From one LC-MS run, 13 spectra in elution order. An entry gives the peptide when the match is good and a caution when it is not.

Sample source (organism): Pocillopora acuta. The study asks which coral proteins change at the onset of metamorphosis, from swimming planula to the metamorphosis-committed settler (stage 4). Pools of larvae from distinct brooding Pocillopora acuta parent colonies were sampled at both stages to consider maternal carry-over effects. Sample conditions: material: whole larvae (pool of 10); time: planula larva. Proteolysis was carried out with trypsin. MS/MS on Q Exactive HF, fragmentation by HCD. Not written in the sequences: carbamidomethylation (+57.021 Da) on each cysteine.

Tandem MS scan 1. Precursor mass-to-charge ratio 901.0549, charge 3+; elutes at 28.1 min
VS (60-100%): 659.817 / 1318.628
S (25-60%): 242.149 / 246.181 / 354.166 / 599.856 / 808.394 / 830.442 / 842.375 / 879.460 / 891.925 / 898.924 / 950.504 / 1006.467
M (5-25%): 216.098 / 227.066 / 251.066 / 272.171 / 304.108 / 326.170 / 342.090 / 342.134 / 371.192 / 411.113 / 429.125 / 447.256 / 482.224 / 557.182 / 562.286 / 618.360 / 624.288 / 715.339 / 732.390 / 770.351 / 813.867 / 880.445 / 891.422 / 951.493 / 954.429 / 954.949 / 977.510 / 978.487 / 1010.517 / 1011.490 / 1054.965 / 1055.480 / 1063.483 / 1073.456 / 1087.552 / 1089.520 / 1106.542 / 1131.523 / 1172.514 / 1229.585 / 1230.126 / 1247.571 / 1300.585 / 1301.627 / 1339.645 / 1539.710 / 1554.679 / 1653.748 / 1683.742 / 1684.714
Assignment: EDDSQNSQLGSYECHAFAVDNSVK with an M+1 precursor
Estimated probability: 0.98
Ion assignments: 227.066 is b(2)-H2O | 246.181 is y(2) | 342.090 is b(3)-H2O | 429.125 is b(4)-H2O | 447.256 is y(4) | 557.182 is b(5)-H2O | 562.286 is y(5) | 624.288 is y(11)^2 | 732.390 is y(7) | 770.351 is y(13)^2 | 813.867 is y(14)^2 | 842.375 is y(15)^2 | 879.460 is y(8) | 898.924 is y(16)^2 | 950.504 is y(9) | 954.429 is y(17)-NH3^2 | 1006.467 is y(18)^2 | 1054.965 is y(19)-NH3^2 | 1063.483 is y(19)^2 | 1087.552 is y(10) | 1229.585 is y(11)-H2O | 1247.571 is y(11) | 1539.710 is y(13) | 1683.742 is y(15)

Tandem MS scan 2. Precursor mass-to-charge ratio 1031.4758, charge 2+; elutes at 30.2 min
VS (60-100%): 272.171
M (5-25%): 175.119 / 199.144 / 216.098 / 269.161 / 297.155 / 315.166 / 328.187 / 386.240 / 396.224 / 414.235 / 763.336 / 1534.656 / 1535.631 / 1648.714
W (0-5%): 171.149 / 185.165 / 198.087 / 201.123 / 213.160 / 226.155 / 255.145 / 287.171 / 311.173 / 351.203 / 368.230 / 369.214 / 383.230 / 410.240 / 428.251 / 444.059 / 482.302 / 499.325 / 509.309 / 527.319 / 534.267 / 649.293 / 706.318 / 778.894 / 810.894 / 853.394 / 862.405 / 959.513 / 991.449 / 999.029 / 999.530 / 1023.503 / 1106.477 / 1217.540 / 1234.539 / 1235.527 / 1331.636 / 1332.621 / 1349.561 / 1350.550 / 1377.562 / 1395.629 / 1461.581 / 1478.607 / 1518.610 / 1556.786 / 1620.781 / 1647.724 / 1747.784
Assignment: GGTVVIGQDQ[Deamidated]DEVGGDFDPR
Estimated probability: 0.75
Alternatives: GGTVVIGQ[Deamidated]DQDEVGGDFDPR [0.20]
Ion assignments, taking the likeliest candidate: 171.149 is int. VV-CO | 175.119 is y(1) | 185.165 is int. VI-CO | 198.087 is b(3)-H2O | 199.144 is int. VV | 201.123 is int. TV | 213.160 is int. VI | 216.098 is b(3) | 255.145 is y(2)-NH3 | 272.171 is y(2) | 287.171 is a(4) | 297.155 is b(4)-H2O | 315.166 is b(4) | 386.240 is a(5) | 396.224 is b(5)-H2O | 414.235 is b(5) | 499.325 is a(6) | 509.309 is b(6)-H2O | 527.319 is b(6) | 534.267 is y(4) | 649.293 is y(5) | 706.318 is y(6) | 763.336 is y(7) | 862.405 is y(8) | 991.449 is y(9) | 1106.477 is y(10) | 1235.527 is y(11) | 1350.550 is y(12) | 1395.629 is b(15)-H2O | 1461.581 is y(13)-NH3 | 1478.607 is y(13) | 1518.610 is y(14)-NH3 | 1535.631 is y(14) | 1648.714 is y(15) | 1747.784 is y(16)

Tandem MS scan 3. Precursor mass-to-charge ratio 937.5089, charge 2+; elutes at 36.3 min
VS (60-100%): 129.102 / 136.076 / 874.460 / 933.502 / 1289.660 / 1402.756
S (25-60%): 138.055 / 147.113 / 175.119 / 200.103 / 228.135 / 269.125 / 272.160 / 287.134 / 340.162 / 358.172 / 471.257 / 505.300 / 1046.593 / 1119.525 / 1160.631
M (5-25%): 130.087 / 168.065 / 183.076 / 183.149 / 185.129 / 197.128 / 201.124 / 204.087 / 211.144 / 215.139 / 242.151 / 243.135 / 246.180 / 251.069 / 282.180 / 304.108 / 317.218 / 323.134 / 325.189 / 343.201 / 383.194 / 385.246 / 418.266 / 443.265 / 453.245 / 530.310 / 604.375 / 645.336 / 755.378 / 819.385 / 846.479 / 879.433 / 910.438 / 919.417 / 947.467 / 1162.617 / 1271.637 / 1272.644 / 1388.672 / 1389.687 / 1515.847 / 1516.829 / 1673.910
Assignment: AQSAIIENLSNQVSTAVK with an M+1 precursor
Estimated probability: 0.99
Ion assignments: 129.102 is y(1)-H2O | 130.087 is y(1)-NH3 | 147.113 is y(1) | 183.076 is b(2)-NH3 | 185.129 is int. AI | 200.103 is b(2) | 201.124 is int. LS | 215.139 is int. IE-CO | 228.135 is int. NL | 243.135 is int. IE | 246.180 is y(2) | 269.125 is b(3)-H2O | 272.160 is int. SAI | 287.134 is b(3) | 317.218 is y(3) | 340.162 is b(4)-H2O | 358.172 is b(4) | 385.246 is int. SAII | 418.266 is y(4) | 443.265 is a(5) | 453.245 is b(5)-H2O | 471.257 is b(5) | 505.300 is y(5) | 604.375 is y(6) | 645.336 is y(12)^2 | 846.479 is y(8) | 933.502 is y(9) | 1046.593 is y(10) | 1160.631 is y(11) | 1272.644 is y(12)-NH3 | 1289.660 is y(12) | 1402.756 is y(13) | 1515.847 is y(14) | 1673.910 is y(16)

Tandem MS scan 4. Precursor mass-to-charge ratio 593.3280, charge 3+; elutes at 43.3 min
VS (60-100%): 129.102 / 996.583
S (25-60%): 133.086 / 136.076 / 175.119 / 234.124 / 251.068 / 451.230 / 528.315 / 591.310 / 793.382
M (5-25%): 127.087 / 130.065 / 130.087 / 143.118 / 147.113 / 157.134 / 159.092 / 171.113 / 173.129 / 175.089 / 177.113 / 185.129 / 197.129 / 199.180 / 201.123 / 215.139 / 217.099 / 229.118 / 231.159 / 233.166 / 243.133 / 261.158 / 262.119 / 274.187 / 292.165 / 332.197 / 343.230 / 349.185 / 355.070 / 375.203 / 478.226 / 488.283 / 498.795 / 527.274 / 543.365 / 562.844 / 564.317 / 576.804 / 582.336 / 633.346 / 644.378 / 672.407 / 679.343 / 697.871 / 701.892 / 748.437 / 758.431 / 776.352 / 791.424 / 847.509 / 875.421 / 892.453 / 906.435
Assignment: NFLDYKPNLEALLAR with an M+1 precursor
Estimated probability: 0.99
Ion assignments: 136.076 is immonium Y | 175.119 is y(1) | 234.124 is a(2) | 262.119 is b(2) | 375.203 is b(3) | 498.795 is y(9)^2 | 543.365 is y(5) | 562.844 is y(10)^2 | 644.378 is y(11)^2 | 672.407 is y(6) | 701.892 is y(12)^2 | 758.431 is y(13)^2 | 996.583 is y(9)

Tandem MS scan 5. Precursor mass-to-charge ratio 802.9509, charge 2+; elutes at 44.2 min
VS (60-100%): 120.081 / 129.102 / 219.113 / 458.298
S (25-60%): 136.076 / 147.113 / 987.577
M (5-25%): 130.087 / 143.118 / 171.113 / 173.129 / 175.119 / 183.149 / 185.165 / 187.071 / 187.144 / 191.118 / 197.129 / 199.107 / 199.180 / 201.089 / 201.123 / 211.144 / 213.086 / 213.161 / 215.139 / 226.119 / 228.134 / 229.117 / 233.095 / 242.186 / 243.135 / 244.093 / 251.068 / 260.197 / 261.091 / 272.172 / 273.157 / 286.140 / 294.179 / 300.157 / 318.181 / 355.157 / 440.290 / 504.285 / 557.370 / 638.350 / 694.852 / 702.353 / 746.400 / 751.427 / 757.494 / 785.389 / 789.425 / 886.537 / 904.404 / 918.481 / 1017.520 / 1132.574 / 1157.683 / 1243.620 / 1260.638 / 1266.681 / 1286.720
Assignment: FAVEGLTESLVPTLK with an M+1 precursor
Estimated probability: 0.99
Ion assignments: 120.081 is immonium F | 129.102 is y(1)-H2O | 130.087 is y(1)-NH3 | 143.118 is int. AV-CO | 147.113 is y(1) | 171.113 is int. AV | 173.129 is int. SL-CO | 185.165 is int. LV-CO | 187.071 is int. EG | 187.144 is int. LT-CO | 191.118 is a(2) | 197.129 is int. VP | 199.107 is int. PT | 201.123 is int. SL | 213.161 is int. LV | 215.139 is int. LT | 219.113 is b(2) | 229.117 is int. VE | 242.186 is y(2)-H2O | 260.197 is y(2) | 286.140 is int. VEG | 300.157 is int. AVE | 318.181 is b(3) | 440.290 is y(4)-H2O | 458.298 is y(4) | 557.370 is y(5) | 987.577 is y(9) | 1157.683 is y(11) | 1286.720 is y(12)

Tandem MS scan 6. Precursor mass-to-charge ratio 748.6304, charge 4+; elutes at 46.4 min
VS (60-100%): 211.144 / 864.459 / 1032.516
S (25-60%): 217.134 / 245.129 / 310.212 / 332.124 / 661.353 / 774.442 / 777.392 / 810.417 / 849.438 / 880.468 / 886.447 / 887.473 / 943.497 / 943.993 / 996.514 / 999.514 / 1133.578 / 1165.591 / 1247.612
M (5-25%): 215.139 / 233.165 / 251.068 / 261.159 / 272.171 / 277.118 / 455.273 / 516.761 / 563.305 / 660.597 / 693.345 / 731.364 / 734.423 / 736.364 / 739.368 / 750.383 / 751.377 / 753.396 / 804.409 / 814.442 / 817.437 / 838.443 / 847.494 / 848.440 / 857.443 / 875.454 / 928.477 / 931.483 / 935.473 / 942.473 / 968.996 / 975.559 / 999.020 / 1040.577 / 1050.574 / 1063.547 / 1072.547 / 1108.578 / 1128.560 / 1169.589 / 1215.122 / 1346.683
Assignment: KLHEDAGLPFFEIFVNTPLETCEKR with an M+1 precursor
Estimated probability: 0.85
Ion assignments: 516.761 is y(8)^2 | 693.345 is y(5) | 751.377 is b(7) | 864.459 is b(8) | 935.473 is y(7) | 943.497 is b(9)-H2O | 1032.516 is y(8) | 1108.578 is b(10) | 1133.578 is y(9) | 1247.612 is y(10) | 1346.683 is y(11)

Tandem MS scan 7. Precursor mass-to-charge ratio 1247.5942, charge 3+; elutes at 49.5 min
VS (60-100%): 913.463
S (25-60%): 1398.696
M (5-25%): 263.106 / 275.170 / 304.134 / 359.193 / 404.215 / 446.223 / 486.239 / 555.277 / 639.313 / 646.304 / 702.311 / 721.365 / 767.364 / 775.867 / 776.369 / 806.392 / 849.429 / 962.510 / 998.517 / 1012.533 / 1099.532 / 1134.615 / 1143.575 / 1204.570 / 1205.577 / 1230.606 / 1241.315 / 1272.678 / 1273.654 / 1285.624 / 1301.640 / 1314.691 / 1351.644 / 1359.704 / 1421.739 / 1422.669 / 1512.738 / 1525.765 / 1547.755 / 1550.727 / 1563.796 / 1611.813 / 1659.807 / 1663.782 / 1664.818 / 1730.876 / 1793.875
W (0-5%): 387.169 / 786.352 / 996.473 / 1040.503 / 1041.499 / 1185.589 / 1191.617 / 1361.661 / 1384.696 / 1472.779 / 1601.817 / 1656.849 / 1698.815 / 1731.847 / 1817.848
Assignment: MVLDENPKNYFAQIEQ[Deamidated]SAFNPASMVPGIEASPDK with an M+2 precursor
Estimated probability: 0.45
Alternatives: MVLDENPKNYFAQIEQSAFNPASMVPGIEASPDK with an M+3 precursor [0.40]
Ion assignments, taking the likeliest candidate: 359.193 is y(3) | 387.169 is int. PASM | 446.223 is y(4) | 486.239 is int. PASMV | 555.277 is int. PGIEAS | 646.304 is y(6) | 702.311 is b(6) | 721.365 is int. PKNYFA | 767.364 is b(13)-NH3^2 | 775.867 is b(13)^2 | 776.369 is b(13)^2 M+1 | 913.463 is y(9) | 996.473 is b(17)-NH3^2 | 1012.533 is y(10) | 1040.503 is b(18)^2 | 1041.499 is b(9) | 1143.575 is y(11) | 1204.570 is b(10) | 1205.577 is b(10) M+1 | 1230.606 is y(12) | 1301.640 is y(13) | 1351.644 is b(11) | 1398.696 is y(14) | 1422.669 is b(12) | 1512.738 is y(15) | 1550.727 is b(13) | 1659.807 is y(16) | 1817.848 is y(18)

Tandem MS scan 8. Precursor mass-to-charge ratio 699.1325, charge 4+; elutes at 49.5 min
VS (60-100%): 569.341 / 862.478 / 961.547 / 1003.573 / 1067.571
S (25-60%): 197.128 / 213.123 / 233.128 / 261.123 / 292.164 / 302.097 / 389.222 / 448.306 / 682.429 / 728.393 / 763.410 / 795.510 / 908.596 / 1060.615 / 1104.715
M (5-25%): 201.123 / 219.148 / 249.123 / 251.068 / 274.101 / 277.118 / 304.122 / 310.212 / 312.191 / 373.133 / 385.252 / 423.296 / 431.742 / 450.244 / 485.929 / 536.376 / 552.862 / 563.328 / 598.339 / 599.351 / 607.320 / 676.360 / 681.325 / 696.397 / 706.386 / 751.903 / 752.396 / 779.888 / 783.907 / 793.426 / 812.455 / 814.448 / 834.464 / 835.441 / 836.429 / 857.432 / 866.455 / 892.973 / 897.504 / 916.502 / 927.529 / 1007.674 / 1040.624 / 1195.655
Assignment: LLHDQVGVVVFEPYKPLFM[Oxidation]LAFGR with an M+2 precursor
Estimated probability: 0.99
Ion assignments: 431.742 is b(8)^2 | 450.244 is y(4) | 485.929 is y(12)^3 | 563.328 is y(5) | 598.339 is y(10)^2 | 599.351 is int. PYKPL | 607.320 is b(5) | 696.397 is y(12)-CH4SO^2 | 706.386 is b(6) | 728.393 is y(12)^2 | 763.410 is b(7) | 783.907 is y(13)-H2O^2 | 857.432 is y(7) | 862.478 is b(8) | 866.455 is y(14)^2 | 961.547 is b(9) | 1003.573 is y(9)-CH4SO | 1060.615 is b(10) | 1067.571 is y(9) | 1195.655 is y(10)

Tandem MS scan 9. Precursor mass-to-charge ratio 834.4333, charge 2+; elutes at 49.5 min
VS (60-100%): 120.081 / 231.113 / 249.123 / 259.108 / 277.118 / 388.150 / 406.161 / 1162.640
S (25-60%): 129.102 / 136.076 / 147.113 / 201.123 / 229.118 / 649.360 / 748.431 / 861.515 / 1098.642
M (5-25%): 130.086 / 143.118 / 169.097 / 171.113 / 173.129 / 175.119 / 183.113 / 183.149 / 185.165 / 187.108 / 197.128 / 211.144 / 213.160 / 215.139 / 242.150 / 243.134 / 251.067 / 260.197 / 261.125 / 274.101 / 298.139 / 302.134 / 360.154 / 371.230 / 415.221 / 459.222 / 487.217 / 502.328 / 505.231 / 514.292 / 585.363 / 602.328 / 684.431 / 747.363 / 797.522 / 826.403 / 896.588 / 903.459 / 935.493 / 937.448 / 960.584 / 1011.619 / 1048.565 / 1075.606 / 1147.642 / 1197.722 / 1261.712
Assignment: EFEVSDVLVM[Oxidation]LEIK with an M+1 precursor
Estimated probability: 0.99
Ion assignments: 120.081 is immonium F | 129.102 is y(1)-H2O | 130.086 is y(1)-NH3 | 147.113 is y(1) | 169.097 is int. VS-H2O | 185.165 is int. VL-CO | 187.108 is int. VS | 201.123 is int. EV-CO | 213.160 is int. VL | 215.139 is int. LE-CO | 229.118 is int. EV | 243.134 is int. LE | 249.123 is a(2) | 259.108 is b(2)-H2O | 260.197 is y(2) | 261.125 is int. M[Oxidation]L | 277.118 is b(2) | 302.134 is int. VSD | 371.230 is y(3)-H2O | 388.150 is b(3)-H2O | 406.161 is b(3) | 415.221 is int. SDVL | 487.217 is b(4)-H2O | 502.328 is y(4) | 505.231 is b(4) | 585.363 is y(5)-CH4SO | 649.360 is y(5) | 684.431 is y(6)-CH4SO | 748.431 is y(6) | 861.515 is y(7) | 896.588 is y(8)-CH4SO | 960.584 is y(8) | 1075.606 is y(9) | 1098.642 is y(10)-CH4SO | 1162.640 is y(10) | 1261.712 is y(11)

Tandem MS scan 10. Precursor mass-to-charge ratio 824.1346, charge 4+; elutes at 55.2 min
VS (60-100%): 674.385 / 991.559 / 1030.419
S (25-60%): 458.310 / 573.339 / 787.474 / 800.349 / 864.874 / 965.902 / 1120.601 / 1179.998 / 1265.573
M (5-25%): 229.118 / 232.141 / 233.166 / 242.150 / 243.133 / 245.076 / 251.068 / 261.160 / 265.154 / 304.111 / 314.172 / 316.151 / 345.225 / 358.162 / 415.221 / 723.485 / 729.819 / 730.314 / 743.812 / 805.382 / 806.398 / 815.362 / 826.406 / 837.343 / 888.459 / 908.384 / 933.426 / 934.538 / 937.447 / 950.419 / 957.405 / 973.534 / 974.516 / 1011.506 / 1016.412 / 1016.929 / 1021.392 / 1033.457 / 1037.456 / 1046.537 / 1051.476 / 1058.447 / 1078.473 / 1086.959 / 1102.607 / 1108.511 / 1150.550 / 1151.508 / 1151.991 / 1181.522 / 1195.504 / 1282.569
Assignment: VWNHYDQDHSGFIESDELEGFLTDLLGR with an M+1 precursor
Estimated probability: 0.99
Ion assignments: 229.118 is int. DL | 232.141 is y(2) | 233.166 is int. FI-CO | 243.133 is int. IE | 245.076 is int. DE | 261.160 is int. FI | 345.225 is y(3) | 358.162 is int. DEL | 458.310 is y(4) | 573.339 is y(5) | 674.385 is y(6) | 743.812 is b(12)^2 | 787.474 is y(7) | 800.349 is b(13)^2 | 815.362 is b(6) | 864.874 is b(14)^2 | 908.384 is b(15)^2 | 934.538 is y(8) | 957.405 is b(16)-NH3^2 | 965.902 is b(16)^2 | 973.534 is y(9)-H2O | 974.516 is y(9)-NH3 | 991.559 is y(9) | 1030.419 is b(17)^2 | 1058.447 is b(8) | 1078.473 is b(18)-NH3^2 | 1086.959 is b(18)^2 | 1102.607 is y(10)-H2O | 1120.601 is y(10) | 1151.508 is b(19)^2 | 1179.998 is b(20)^2 | 1195.504 is b(9)

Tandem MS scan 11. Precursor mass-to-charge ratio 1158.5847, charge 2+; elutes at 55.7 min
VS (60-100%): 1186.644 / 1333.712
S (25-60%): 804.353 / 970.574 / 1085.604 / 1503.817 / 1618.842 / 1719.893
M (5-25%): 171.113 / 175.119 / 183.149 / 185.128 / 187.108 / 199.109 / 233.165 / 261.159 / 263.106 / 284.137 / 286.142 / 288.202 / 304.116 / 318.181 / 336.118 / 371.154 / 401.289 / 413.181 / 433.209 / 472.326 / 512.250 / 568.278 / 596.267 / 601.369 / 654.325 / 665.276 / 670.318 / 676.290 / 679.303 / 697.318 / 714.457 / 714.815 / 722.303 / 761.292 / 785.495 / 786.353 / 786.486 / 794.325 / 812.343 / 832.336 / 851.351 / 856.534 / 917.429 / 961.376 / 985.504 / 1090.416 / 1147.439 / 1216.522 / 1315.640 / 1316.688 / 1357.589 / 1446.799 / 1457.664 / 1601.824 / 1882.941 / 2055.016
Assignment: FLGDYTDGLFTDNAALEAILR with an M+1 precursor
Estimated probability: 0.99
Ion assignments: 171.113 is int. LG | 175.119 is y(1) | 185.128 is int. AL | 233.165 is a(2) | 261.159 is b(2) | 286.142 is int. LGD | 288.202 is y(2) | 318.181 is b(3) | 336.118 is int. GDY | 401.289 is y(3) | 433.209 is b(4) | 472.326 is y(4) | 568.278 is a(5) | 596.267 is b(5) | 601.369 is y(5) | 679.303 is b(6)-H2O | 697.318 is b(6) | 714.457 is y(6) | 785.495 is y(7) | 794.325 is b(7)-H2O | 812.343 is b(7) | 851.351 is b(8)-H2O | 856.534 is y(8) | 970.574 is y(9) | 1085.604 is y(10) | 1186.644 is y(11) | 1316.688 is y(12)-NH3 | 1333.712 is y(12) | 1446.799 is y(13) | 1503.817 is y(14) | 1601.824 is y(15)-NH3 | 1618.842 is y(15) | 1719.893 is y(16) | 1882.941 is y(17) | 2055.016 is y(19)

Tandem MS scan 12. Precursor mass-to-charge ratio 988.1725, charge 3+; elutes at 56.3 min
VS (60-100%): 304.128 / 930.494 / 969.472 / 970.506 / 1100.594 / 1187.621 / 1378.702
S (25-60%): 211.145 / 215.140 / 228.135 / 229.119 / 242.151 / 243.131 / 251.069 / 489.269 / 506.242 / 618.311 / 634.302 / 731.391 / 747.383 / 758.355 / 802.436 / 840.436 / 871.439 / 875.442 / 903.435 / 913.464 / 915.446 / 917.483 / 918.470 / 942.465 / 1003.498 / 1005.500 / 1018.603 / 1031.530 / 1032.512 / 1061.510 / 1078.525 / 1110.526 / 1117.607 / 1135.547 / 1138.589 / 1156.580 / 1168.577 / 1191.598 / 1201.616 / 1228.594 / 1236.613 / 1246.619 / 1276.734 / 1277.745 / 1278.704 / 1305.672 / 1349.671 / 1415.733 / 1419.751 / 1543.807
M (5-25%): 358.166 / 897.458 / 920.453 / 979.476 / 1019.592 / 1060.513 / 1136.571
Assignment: AAQSLSELDYLVQGADLSGIQAIENDLK with an M+1 precursor
Estimated probability: 0.80
Alternatives: AAQSLSELDYLVQ[Deamidated]GADLSGIQAIENDLK [0.05]
Ion assignments, taking the likeliest candidate: 358.166 is b(4) | 489.269 is y(4) | 618.311 is y(5) | 731.391 is y(6) | 802.436 is y(7) | 913.464 is y(8)-NH3 | 915.446 is b(9) | 930.494 is y(8) | 1060.513 is b(10)-H2O | 1061.510 is b(10)-H2O M+1 | 1078.525 is b(10) | 1100.594 is y(10) | 1187.621 is y(11) | 1191.598 is b(11) | 1415.733 is y(13) | 1543.807 is y(15)

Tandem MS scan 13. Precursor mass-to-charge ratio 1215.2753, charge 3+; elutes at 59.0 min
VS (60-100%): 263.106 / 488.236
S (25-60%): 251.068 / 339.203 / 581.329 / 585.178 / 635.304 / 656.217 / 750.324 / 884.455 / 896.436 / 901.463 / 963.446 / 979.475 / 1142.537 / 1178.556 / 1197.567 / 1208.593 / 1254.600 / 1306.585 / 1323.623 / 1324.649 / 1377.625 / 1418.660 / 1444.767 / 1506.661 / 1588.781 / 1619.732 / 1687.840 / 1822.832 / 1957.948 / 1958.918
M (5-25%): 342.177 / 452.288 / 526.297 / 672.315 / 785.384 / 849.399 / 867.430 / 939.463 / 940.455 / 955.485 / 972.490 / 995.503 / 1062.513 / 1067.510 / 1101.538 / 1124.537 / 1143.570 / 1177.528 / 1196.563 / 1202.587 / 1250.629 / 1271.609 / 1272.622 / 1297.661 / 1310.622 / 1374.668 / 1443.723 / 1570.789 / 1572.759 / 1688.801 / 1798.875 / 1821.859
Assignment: NLNLAFEVAETQLEIPQLLEAEDVNVDFPDEK with an M+1 precursor
Estimated probability: 0.98
Ion assignments: 339.203 is int. IPQ | 342.177 is b(3) | 452.288 is int. IPQL | 488.236 is y(4) | 526.297 is b(5) | 581.329 is int. PQLLE | 635.304 is y(5) | 750.324 is y(6) | 785.384 is b(7)-NH3 | 849.399 is y(7) | 884.455 is b(8)-NH3 | 901.463 is b(8) | 955.485 is b(9)-NH3 | 963.446 is y(8) | 979.475 is y(17)^2 | 1062.513 is y(9) | 1101.538 is b(10) | 1177.528 is y(10) | 1202.587 is b(11) | 1271.609 is y(22)^2 | 1306.585 is y(11) | 1377.625 is y(12) | 1443.723 is b(13) | 1506.661 is y(13) | 1619.732 is y(14) | 1957.948 is y(17)